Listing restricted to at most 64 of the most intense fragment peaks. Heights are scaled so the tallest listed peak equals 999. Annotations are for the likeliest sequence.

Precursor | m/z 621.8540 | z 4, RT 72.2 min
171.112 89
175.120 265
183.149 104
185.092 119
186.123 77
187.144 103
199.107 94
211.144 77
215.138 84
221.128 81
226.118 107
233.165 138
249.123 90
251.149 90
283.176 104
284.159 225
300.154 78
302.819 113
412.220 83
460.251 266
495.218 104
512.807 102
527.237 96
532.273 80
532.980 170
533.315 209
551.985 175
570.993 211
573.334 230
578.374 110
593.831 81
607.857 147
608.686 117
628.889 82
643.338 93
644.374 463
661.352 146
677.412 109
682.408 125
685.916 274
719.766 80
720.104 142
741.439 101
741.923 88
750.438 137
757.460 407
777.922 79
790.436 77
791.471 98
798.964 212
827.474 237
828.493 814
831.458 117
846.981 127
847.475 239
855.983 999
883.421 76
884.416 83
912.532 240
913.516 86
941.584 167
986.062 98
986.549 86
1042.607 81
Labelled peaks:
855.98 y15 2+
685.92 y11 2+
175.12 y1
912.53 y16 2+
847.48 y15-NH3 2+
827.47 y14 2+
798.96 y13 2+
570.99 y15 3+
533.32 y13 3+ isotope
551.99 y14 3+
532.98 y13 3+
661.35 b6
750.44 y12 2+
846.98 y15-H2O 2+
608.69 y16 3+
831.46 b8
578.37 y9 2+
677.41 y11-NH3 2+
183.15 a2
187.14 internal TL-CO
741.44 y12-H2O 2+
986.06 y17 2+
199.11 internal PT
643.34 b6-H2O
249.12 internal TF
171.11 internal IG
741.92 y12-NH3 2+
215.14 internal TL
628.89 y10 2+
221.13 internal TF-CO
300.15 internal PTT
211.14 b2
Match: LPTTTFIGGPENTLSLREIIRR
How sure: high
Mods: none; Chemical formula: C110H186N32O33; Matched intensity: 52%; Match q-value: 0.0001; From protein: 2-oxoglutarate dehydrogenase-like, mitochondrial (Ogdhl, E9Q7L0); Measured neutral mass: 2483.387 Da; Stretches of unproven order: L1-P2, L14-R21
Probable second peptide in the scan: LSTIALALGVER, 2+, precursor 621.88. Ions: y4 460.25, y5 573.33, y6 644.37, y7 757.46, y8 828.49, y9 941.58

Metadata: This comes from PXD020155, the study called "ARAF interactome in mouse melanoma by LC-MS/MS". Species: Mus musculus. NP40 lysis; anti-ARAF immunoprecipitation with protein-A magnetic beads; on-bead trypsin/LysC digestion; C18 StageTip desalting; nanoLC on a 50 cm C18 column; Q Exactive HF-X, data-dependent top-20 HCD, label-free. Conditions of this sample: strain: NRAS-mutated mouse melanoma cells; material: cultured melanoma cells; medium: HAM F-12 with 10% fetal bovine serum; extract: anti-ARAF immunoprecipitation, on-bead tryptic digest. The digesting enzyme was trypsin. Instrument: Q Exactive HF-X; fragmentation: HCD.